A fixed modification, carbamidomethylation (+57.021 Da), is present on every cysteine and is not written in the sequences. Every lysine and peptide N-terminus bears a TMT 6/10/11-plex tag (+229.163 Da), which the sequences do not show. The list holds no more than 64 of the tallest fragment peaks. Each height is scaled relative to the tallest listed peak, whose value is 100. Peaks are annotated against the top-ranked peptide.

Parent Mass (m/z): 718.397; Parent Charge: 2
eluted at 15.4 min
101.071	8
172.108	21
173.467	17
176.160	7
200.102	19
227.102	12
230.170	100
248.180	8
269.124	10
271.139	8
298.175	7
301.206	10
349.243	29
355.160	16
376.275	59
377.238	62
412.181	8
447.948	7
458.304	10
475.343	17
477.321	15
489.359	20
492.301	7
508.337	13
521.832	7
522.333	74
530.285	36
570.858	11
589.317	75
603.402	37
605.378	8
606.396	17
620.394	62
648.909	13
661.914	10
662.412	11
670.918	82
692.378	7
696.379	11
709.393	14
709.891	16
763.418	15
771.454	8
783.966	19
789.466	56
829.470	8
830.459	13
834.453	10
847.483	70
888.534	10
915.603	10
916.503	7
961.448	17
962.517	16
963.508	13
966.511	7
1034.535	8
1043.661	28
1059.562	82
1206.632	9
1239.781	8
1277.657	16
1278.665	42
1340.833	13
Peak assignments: [(101.071, "immonium Q"), (230.170, "tag ion"), (349.243, "a1"), (376.275, "y1"), (377.238, "b1"), (477.321, "y2"), (530.285, "y7++"), (589.317, "b3"), (605.378, "y3"), (709.393, "precursor-H2O++"), (709.891, "precursor-NH3++"), (829.470, "y5-H2O"), (830.459, "y5-NH3"), (847.483, "y5"), (962.517, "y6"), (1059.562, "y7")]
Best match: FPN[+0.9840]QNQTK
P(correct): 0.99
PTMs: deamidation on N3
Cleavages seen: 6 of 7
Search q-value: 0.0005
Protein: Cytochrome c oxidase subunit (CTHT_0002630, G0RZE0)
Position in protein: 21-28
Species: Chaetomium thermophilum
Residues the ladder does not order: Q4-N5

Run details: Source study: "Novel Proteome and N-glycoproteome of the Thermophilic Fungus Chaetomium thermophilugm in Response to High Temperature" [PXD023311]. The biological material was derived from Thermochaetoides thermophila. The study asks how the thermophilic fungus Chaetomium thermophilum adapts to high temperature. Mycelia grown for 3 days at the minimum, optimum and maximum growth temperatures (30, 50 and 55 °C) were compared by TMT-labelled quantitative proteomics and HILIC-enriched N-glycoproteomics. Experimental condition: strain: CGMCC 3.17990; material: mycelium; medium: CCM medium; time: 3 days growth; temperature: 30, 50 and 55 °C mixed in one TMT set; fraction: 4. The sample was digested using trypsin. Run on Q Exactive Plus, fragmented with HCD.